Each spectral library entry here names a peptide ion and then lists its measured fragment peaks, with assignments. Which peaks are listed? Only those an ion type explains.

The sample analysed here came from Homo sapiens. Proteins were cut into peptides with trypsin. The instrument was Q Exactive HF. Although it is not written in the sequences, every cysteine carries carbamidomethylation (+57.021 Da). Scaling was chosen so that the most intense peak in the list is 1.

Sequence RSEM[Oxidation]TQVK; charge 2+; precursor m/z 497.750
101.072,0.08 immonium Q
112.087,0.01 immonium R-NH3
129.103,0.41 y1-H2O+
130.086,0.25 y1-NH3+
147.113,0.36 y1+
246.182,0.17 y2+
260.613,0.05 b4++
302.131,0.12 b5-H2O++
311.140,0.06 b5++
345.188,0.03 a3+
366.160,0.08 b6-H2O++
373.184,0.05 b3+
456.220,0.05 b4-CH4SO+
465.754,1.00 p-CH4SO++
489.240,0.07 p-NH3++
520.217,0.09 b4+
557.269,0.06 b5-CH4SO+
593.269,0.02 a5+
603.251,0.02 b5-H2O+
621.267,0.09 b5+
685.326,0.29 b6-CH4SO+
721.326,0.05 a6+
749.324,0.26 b6+
820.399,0.12 a7+
848.392,0.07 b7+
Reliability: probable, 90%

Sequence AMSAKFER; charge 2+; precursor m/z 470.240
120.081,0.20 immonium F
158.093,0.14 y1-NH3+
175.090,0.77 a2+
175.119,0.44 y1+
203.085,0.13 b2+
304.161,0.12 y2+
369.203,0.41 y6++
451.229,0.40 y3+
579.323,0.20 y4+
650.359,0.19 y5+
737.396,1.00 y6+
Reliability: secure, 99%

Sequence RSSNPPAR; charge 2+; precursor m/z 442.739
112.088,0.11 immonium R-NH3
158.093,0.11 y1-NH3+
175.119,0.96 y1+
326.178,0.07 y3-NH3+
428.192,0.10 b4-NH3+
433.735,0.13 p-H2O++
434.227,1.00 p-NH3++
440.262,0.32 y4+
445.216,0.65 b4+
641.341,0.11 y6+
682.363,0.34 a7+
710.361,0.27 b7+
728.368,0.40 y7+
Reliability: probable, 95%

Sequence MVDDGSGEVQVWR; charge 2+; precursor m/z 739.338
104.053,0.10 immonium M
175.119,0.32 y1+
203.121,1.00 a2+
231.116,0.15 b2+
361.201,0.09 y2+
687.389,0.30 y5+
873.454,0.27 y7+
1017.500,0.31 y9+
1132.537,0.14 y10+
1247.574,0.55 y11+
Reliability: secure, 99%